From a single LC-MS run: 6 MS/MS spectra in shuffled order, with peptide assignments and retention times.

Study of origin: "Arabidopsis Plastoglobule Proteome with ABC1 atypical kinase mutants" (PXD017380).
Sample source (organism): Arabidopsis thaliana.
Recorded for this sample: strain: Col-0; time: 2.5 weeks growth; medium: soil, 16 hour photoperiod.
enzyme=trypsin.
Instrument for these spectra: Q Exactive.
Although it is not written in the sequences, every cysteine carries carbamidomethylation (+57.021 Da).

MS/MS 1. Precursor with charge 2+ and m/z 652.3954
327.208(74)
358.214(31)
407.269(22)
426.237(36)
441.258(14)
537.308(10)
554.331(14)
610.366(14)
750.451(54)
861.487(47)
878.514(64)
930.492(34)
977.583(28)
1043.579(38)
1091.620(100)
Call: VLNVQVPFLFK (confidence 0.98)
Marked peaks:
358.214 → internal PFL
407.269 → y3+
537.308 → b5-NH3+
554.331 → b5+
750.451 → b7+
861.487 → y7-NH3+
878.514 → y7+
977.583 → y8+
1091.620 → y9+
Eluted at 43.7 min

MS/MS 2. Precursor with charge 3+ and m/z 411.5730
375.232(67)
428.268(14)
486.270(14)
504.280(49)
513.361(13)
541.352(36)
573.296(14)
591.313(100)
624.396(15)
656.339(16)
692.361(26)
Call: KLWLTSESLR (confidence 0.99)
Marked peaks:
428.268 → b3+
486.270 → y4-H2O+
504.280 → y4+
513.361 → a4+
541.352 → b4+
591.313 → y5+
624.396 → b5-H2O+
692.361 → y6+
Eluted at 33.0 min

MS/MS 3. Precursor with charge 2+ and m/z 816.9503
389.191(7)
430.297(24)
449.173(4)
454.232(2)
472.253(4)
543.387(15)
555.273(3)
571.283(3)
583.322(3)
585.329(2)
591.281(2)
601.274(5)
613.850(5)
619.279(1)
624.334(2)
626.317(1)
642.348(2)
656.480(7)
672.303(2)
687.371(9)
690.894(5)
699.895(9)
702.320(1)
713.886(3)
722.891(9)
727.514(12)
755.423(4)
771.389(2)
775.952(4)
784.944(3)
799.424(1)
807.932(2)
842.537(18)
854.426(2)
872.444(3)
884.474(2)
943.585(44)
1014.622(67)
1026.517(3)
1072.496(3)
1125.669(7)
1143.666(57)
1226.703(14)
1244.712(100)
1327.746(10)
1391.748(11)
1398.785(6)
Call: GIAM(ox)TEATDALIGLIK (confidence 0.99)
Marked peaks:
389.191 → b4+
449.173 → internal AM(ox)TE
543.387 → y5+
591.281 → a6+
613.850 → y12-H2O++
619.279 → b6+
626.317 → b7-CH4SO+
656.480 → y6+
672.303 → b7-H2O+
687.371 → y13-H2O++
722.891 → y14-H2O++
727.514 → y7+
842.537 → y8+
943.585 → y9+
1014.622 → y10+
1026.517 → b11-CH4SO+
1072.496 → b11-H2O+
1143.666 → y11+
1226.703 → y12-H2O+
1244.712 → y12+
1327.746 → y13-CH4SO+
1391.748 → y13+
1398.785 → y14-CH4SO+
Eluted at 43.3 min

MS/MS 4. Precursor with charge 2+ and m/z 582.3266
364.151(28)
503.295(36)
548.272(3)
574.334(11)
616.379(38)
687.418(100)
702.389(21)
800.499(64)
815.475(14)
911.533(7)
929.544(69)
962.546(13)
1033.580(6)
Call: AYEIALSQIR (confidence 0.99)
Marked peaks:
364.151 → b3+
503.295 → y4+
548.272 → b5+
616.379 → y5+
687.418 → y6+
800.499 → y7+
911.533 → y8-H2O+
929.544 → y8+
Eluted at 35.3 min

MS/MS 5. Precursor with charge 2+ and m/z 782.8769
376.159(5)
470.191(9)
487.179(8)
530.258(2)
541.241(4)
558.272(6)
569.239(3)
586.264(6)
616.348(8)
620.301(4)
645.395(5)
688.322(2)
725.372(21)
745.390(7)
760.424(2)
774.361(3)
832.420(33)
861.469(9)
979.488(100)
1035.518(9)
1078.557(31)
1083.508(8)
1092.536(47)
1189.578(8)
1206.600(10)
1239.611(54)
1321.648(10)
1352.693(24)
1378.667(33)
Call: WGDQVFSENLDVR (confidence 0.99)
Marked peaks:
558.272 → a5+
569.239 → b5-NH3+
586.264 → b5+
616.348 → y5+
745.390 → y6+
774.361 → p-NH3++
832.420 → y7+
979.488 → y8+
1078.557 → y9+
1321.648 → y11+
1378.667 → y12+
Eluted at 38.8 min

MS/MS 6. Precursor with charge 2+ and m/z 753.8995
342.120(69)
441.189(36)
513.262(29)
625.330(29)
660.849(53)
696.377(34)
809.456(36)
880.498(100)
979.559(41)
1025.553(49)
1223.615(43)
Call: VSPDEVALAAMYLK (confidence 0.99)
Marked peaks:
625.330 → y5+
660.849 → y12++
696.377 → y6+
809.456 → y7+
880.498 → y8+
979.559 → y9+
1223.615 → y11+
Eluted at 42.7 min